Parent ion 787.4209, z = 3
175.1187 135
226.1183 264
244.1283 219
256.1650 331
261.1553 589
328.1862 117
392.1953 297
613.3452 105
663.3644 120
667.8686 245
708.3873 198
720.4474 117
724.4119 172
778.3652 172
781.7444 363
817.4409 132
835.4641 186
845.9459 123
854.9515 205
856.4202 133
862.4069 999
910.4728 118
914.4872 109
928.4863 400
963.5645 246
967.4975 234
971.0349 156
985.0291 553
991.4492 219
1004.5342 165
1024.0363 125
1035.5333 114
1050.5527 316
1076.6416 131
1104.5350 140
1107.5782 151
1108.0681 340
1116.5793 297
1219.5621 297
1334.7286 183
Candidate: KGQLNADEISLRPAQSFLMNK - 99%
PTMs: none | Calculated monoisotopic mass: 2359.2318 Da | Error: +3.8 ppm | Bonds covered: 12 of 20 | Precursor neutral mass: 2359.241 Da | Residues the ladder does not order: G2-Q3, A6-D7, I9-R12, P13-S16
Peak annotations: 261.1553 -> y2, 392.1953 -> y3, 1035.5333 -> y9, 817.4409 -> y14^2, 910.4728 -> y16^2, 967.4975 -> y17^2, 1024.0363 -> y18^2, 1116.5793 -> y20^2, 856.4202 -> b8, 663.3644 -> b12^2, 854.9515 -> b16^2, 928.4863 -> b17^2, 985.0291 -> b18^2, 1050.5527 -> b19^2, 1107.5782 -> b20^2, 244.1283 -> y2-NH3, 1108.0681 -> y20-NH3^2, 845.9459 -> b16-H2O^2, 781.7444 -> precursor-NH3^3
Apparently also in the isolation window: AALVDLEPGTMDSVR [z=2] - 175.1187 -> y1, 256.1650 -> b3, 862.4069 -> y8, 991.4492 -> y9, 1104.5350 -> y10, 1219.5621 -> y11

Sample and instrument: Organisms in this study: Homo sapiens and Mus musculus. Protein cleavage by trypsin. Data were collected on Q Exactive.